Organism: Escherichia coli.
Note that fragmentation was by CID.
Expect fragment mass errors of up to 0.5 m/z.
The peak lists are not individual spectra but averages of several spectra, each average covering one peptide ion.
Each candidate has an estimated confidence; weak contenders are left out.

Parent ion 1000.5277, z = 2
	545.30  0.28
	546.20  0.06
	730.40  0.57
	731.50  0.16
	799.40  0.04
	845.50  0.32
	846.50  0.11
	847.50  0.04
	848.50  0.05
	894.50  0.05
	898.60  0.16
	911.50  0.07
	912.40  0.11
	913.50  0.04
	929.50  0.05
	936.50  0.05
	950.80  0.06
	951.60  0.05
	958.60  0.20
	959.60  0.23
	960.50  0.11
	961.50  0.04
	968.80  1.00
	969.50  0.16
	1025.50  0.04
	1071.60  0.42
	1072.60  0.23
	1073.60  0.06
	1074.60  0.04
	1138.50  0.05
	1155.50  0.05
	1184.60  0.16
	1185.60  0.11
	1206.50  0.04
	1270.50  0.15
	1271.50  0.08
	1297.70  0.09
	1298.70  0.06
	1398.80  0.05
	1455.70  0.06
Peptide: GM[+15.9949]GPENTLILIDGKPVSSR, high, 99%
Modifications: oxidation on M2
Formula: C85H146N24O29S
Monoisotopic mass: 1999.0408 Da
Intensity explained: 65%
Bond coverage: 9 of 18
Order taken from the database: G1-M2, G3-N6, G13-K14, P15-R19
Fragment ions:
730.40 y7
1071.60 y10
845.50 y8
545.30 y5
1072.60 y10 M+1
958.60 y9
731.50 y7 M+1
1184.60 y11
898.60 y17++
1270.50 b12
1185.60 y11 M+1
912.40 b9-NH3
846.50 y8 M+1
1297.70 y12
1271.50 b12 M+1
911.50 b9-H2O
1298.70 y12 M+1
546.20 y5 M+1
1455.70 b14
1398.80 y13
1155.50 b11
1138.50 b11-NH3
929.50 b9
1025.50 b10-NH3
799.40 b8-NH3
913.50 b9-NH3 M+1